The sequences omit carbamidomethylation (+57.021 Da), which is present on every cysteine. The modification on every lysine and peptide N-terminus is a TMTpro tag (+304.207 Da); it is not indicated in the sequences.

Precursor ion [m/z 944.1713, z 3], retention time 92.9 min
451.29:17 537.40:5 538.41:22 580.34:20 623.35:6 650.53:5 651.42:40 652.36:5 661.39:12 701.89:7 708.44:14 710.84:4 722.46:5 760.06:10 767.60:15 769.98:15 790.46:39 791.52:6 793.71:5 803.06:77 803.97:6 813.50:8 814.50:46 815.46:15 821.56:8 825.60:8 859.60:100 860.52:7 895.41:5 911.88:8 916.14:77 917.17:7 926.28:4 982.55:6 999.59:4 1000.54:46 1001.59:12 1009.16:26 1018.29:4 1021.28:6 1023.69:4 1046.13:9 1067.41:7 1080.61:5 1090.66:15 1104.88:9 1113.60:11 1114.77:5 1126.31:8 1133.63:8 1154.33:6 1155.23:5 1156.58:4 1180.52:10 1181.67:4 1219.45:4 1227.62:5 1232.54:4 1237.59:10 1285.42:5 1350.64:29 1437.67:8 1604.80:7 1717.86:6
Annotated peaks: 451.29 is y1 | 580.34 is y2 | 651.42 is y3 | 652.36 is y3 M+1 | 661.39 is b4 | 701.89 is b11-H2O++ | 710.84 is b11++ | 767.60 is b12++ | 790.46 is b5 | 791.52 is b5 M+1 | 803.06 is b13++ | 814.50 is y4 | 815.46 is y4 M+1 | 859.60 is b14++ | 895.41 is y13++ | 916.14 is b15++ | 982.55 is y6-H2O | 1000.54 is y6 | 1001.59 is y6 M+1 | 1009.16 is b17++ | 1021.28 is y16++ | 1090.66 is b18++ | 1113.60 is y7 | 1114.77 is y7 M+1 | 1126.31 is b19++ | 1156.58 is b9 | 1604.80 is b13 | 1717.86 is b14
Peptide: DAGIEPGPDTYLALLN[Deamidated]AYAEK
Confidence: 95%
Runners-up: none
Modified residues: deamidation on N16 | Chemical formula: C116[13C]14H202N24[15N]4O41 | Calculated mass: 2829.4933 Da | Precursor error: -0.4 ppm | Intensity explained: 69% | Source protein: Leucine-rich PPR motif-containing protein, mitochondrial (LRPPRC, P42704) | Residues: 260-280 | Order taken from the database: D1-I4, P6-P8, T10-Y11, N16-A17

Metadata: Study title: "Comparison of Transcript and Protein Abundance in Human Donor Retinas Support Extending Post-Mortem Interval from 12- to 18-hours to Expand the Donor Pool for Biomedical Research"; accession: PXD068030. This sample is of Homo sapiens origin. Experimental condition: material: retina (macular punch inferior to fovea); mixed in multiplex: post-mortem interval 12 h and 18 h, 7 donors; fraction: high pH fraction 24% acetonitrile. Cleaved with trypsin. MS2 spectra: CID, acquired on Orbitrap Eclipse. Fragment masses are of low resolution, good to about 0.5 m/z.